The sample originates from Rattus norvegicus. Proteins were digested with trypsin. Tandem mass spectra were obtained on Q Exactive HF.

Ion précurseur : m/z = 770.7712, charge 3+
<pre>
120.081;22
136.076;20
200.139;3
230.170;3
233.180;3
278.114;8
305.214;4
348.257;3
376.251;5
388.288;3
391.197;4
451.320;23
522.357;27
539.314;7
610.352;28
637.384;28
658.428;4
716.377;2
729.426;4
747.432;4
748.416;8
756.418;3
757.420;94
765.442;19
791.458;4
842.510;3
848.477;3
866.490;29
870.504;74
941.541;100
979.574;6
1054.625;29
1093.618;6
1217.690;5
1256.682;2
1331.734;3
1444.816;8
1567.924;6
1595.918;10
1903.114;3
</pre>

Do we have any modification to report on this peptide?
Yes. On the peptide: a TMTpro tag on the N-terminus and a TMTpro tag on K15.

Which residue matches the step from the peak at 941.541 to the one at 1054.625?
Taking the difference yields 113.084, in agreement with leucine or isoleucine (L/I), residue mass 113.084.

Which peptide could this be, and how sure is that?
[TMTpro]-AYAFLALYNLTQDAK[TMTpro]
Confidence: 99%

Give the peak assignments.
y1 451.32
y2 522.36
y3 637.38
y4 765.44
y5 866.49
y6 979.57
y7 1093.62
y8 1256.68
b1 376.25
b2 539.31
b3 610.35
b4 757.42
b5 870.50
b6 941.54
b7 1054.63
b8 1217.69
b9 1331.73
b10 1444.82
y4-H2O 747.43
y4-NH3 748.42
y5-H2O 848.48
a1 348.26
a4 729.43
a5 842.51
internal YN 278.11
internal LYN 391.20
Imm-F 120.08
Imm-Y 136.08
intact tag 305.21

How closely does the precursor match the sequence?
Error in ppm: 0.0 (calculated m/z 770.7712).

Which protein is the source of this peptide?
Glutathione S-transferase LANCL1 (Lancl1, Q9QX69), residues 329 to 343.